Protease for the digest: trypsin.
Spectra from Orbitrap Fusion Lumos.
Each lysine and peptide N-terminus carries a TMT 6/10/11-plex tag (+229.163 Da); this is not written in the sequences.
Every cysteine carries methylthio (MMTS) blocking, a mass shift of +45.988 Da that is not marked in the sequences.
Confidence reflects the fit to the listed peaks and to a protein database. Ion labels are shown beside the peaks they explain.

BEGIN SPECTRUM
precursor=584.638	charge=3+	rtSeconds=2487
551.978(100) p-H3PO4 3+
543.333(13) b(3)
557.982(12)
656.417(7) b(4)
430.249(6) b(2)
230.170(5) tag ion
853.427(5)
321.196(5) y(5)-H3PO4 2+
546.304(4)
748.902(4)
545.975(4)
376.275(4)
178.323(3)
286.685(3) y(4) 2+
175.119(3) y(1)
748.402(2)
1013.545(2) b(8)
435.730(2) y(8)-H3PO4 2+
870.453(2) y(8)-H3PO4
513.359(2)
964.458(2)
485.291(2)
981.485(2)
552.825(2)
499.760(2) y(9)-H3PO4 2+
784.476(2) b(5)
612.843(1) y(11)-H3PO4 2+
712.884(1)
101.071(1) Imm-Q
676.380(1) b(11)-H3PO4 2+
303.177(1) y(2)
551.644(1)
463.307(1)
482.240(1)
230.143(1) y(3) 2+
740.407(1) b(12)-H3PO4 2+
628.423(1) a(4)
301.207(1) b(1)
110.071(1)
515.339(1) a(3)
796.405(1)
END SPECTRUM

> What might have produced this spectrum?
AELLQGGDS(+79.97)LRQR, 0.99

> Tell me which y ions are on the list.
y1, y2, y3 and y4.